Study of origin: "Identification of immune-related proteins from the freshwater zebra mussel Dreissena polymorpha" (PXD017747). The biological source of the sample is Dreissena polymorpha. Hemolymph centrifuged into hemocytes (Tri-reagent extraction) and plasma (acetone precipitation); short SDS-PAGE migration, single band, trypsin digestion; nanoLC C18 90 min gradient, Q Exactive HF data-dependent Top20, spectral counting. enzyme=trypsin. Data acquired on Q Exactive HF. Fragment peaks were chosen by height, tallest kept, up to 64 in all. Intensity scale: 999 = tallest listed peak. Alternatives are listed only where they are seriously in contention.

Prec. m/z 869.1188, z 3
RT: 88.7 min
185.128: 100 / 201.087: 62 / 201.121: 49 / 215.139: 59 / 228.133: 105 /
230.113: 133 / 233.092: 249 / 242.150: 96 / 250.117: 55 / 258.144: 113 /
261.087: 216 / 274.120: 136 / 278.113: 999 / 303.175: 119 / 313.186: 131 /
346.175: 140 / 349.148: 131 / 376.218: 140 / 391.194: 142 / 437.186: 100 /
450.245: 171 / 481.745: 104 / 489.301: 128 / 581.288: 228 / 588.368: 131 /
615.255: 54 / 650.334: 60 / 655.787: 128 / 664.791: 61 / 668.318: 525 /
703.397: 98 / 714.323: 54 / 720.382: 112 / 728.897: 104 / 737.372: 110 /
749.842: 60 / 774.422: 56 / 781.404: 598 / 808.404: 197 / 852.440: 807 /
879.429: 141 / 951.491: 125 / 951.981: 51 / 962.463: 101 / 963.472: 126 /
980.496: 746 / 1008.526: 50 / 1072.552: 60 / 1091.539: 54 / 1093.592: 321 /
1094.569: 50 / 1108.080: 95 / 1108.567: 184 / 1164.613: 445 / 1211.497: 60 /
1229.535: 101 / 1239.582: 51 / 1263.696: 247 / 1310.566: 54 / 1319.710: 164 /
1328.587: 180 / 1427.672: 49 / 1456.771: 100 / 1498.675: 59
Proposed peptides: {"YNIAELSINMHGFDLLADVLTQK": 0.99}
Modifications: none; Molecular formula: C117H185N29O36S; Theoretical neutral mass: 2604.3258 Da; Share of listed intensity explained: 31%; Source protein: Vitellogenin domain-containing protein (DPMN_192633, A0A9D4BFA6); Species: Dreissena polymorpha; Order not fixed by the main ion series: Y1-N2, E5-L6, S7-M10, G12-L16, T21-K23
Marked peaks: 278.113 b(2); 1164.613 y(21)++; 261.087 b(2)-NH3; 1319.710 y(12); 391.194 b(3); 376.218 y(3); 588.368 y(5); 489.301 y(4); 951.491 y(17)++; 258.144 y(2)-NH3; 720.382 y(13)-NH3++; 728.897 y(13)++; 1456.771 y(13); 703.397 y(6); 1108.080 y(20)++; 1072.552 y(19)++; 774.422 y(7); 250.117 a(2); 951.981 b(17)++
Likely interfering peptide: NSFGGFSSTQDTVVALQALSM[Oxidation]FGAR/3 at m/z 869.76, with 303.175 y(3); 349.148 b(3); 450.245 y(4); 1498.675 b(15)